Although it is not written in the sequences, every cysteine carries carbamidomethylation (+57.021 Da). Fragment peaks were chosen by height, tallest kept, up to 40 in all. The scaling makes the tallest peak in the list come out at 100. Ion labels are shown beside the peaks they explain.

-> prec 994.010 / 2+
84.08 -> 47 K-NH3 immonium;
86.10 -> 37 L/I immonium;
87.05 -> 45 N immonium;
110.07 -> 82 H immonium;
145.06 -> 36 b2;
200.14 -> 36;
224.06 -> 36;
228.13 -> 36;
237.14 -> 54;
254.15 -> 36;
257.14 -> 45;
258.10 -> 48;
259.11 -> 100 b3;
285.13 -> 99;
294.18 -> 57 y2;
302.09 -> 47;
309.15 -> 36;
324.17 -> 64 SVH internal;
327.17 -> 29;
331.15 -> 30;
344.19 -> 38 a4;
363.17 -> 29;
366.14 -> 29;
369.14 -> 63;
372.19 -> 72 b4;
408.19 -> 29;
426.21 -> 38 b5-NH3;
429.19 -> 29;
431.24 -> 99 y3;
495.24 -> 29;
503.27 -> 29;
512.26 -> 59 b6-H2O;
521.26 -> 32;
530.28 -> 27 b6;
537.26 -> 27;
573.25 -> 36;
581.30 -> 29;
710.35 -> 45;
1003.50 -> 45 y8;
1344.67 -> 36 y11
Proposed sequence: SGNLASLNNLEEQSVHFK
Estimated probability: 90%
Mods: none | Chemical formula: C85H135N25O30 | Monoisotopic mass: 1985.9807 Da | Matched intensity: 48% | Cleavages seen: 8 of 17 | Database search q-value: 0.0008

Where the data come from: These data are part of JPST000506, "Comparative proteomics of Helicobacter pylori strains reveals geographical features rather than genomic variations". Sample details: organism: Helicobacter pylori. The protease here was trypsin.